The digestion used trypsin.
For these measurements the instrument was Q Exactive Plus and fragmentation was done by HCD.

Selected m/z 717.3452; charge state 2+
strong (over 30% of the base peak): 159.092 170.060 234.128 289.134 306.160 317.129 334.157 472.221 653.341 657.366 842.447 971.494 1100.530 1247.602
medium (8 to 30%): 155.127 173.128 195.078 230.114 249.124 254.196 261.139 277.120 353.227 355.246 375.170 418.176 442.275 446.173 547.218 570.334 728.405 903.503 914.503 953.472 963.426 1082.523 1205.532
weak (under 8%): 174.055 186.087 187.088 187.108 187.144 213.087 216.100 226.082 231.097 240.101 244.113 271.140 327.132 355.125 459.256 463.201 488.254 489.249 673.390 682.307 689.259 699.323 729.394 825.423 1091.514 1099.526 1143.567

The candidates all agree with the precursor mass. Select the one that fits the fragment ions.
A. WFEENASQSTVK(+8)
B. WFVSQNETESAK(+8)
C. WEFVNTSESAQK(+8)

WFEENASQSTVK(+8), labeled A. Matched ions (b and y): 13 for A, 4 for B and 4 for C.

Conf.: 99%
Assignments: 155.13 (y1+), 159.09 (immonium W), 186.09 (int NA), 216.10 (int SQ), 249.12 (int FE-CO), 254.20 (y2+), 277.12 (int FE), 306.16 (a2+), 334.16 (b2+), 355.25 (y3+), 442.28 (y4+), 463.20 (b3+), 570.33 (y5+), 657.37 (y6+), 689.26 (b5-NH3+), 728.41 (y7+), 825.42 (y8-NH3+), 842.45 (y8+), 953.47 (y9-H2O+), 971.49 (y9+), 1082.52 (y10-H2O+), 1100.53 (y10+), 1247.60 (y11+)